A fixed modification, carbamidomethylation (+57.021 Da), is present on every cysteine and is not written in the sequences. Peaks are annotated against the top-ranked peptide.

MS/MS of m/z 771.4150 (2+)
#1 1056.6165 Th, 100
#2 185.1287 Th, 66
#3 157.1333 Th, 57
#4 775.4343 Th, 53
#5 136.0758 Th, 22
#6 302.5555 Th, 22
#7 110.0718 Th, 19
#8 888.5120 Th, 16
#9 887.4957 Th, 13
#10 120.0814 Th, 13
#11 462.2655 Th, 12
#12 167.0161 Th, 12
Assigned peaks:
  462.2655 y(4)+
  775.4343 y(7)+ +AEL
  888.5120 y(8)+ +I
  1056.6165 y(10)+ +PA
  185.1287 b(2)+ +AL
  157.1333 a(2)+
Possible peptides:
1. ALADDPAIAELLSSR (confidence 90%)
Formula: C66H112N18O24 | Precursor error: +3.7 ppm | Explained intensity: 75% | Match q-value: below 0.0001 | Measured neutral mass: 1540.815 Da | Order not shown by the fragments: A1-L2, A3-D5, P6-A7, A9-L11, L12-R15

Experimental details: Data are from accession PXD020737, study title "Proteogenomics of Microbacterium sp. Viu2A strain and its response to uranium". The sample material stems from Microbacterium sp. The sample: strain: Viu2A. The peptides come from proteins digested with trypsin. Instrument: Q Exactive HF.